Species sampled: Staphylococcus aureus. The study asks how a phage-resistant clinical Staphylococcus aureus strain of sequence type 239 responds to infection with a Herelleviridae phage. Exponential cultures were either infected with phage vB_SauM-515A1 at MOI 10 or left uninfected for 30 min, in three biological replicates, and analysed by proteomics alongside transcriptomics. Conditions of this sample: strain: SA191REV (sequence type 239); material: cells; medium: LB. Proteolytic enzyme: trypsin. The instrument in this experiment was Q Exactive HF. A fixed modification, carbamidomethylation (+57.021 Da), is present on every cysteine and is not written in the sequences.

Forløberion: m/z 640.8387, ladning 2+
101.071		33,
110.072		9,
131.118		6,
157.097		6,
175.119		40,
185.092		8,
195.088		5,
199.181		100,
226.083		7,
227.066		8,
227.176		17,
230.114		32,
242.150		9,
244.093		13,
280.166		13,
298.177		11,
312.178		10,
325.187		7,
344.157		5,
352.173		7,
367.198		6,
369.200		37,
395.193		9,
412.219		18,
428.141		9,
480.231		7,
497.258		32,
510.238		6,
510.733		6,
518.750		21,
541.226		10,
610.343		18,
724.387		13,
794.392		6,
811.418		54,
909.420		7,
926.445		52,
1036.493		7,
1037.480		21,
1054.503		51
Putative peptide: LIQDSNLQGHR
Probability correct: 0.99
Mods: none
Elemental formula: C53H89N19O18
Calculated monoisotopic mass: 1279.6633 Da
Precursor error: -0.4 ppm
Explained intensity: 77%
Observed mass: 1279.663 Da
Residues the ladder does not order: none
Matched peaks: 101.071 is immonium Q, 110.072 is immonium H, 175.119 is y1, 195.088 is internal GH, 199.181 is a2, 227.176 is b2, 242.150 is internal IQ, 244.093 is internal QD, 312.178 is y2, 352.173 is y3-NH3, 369.200 is y3, 480.231 is y4-NH3, 497.258 is y4, 518.750 is y9-H2O++, 610.343 is y5, 724.387 is y6, 794.392 is y7-NH3, 811.418 is y7, 909.420 is y8-NH3, 926.445 is y8, 1036.493 is y9-H2O, 1037.480 is y9-NH3, 1054.503 is y9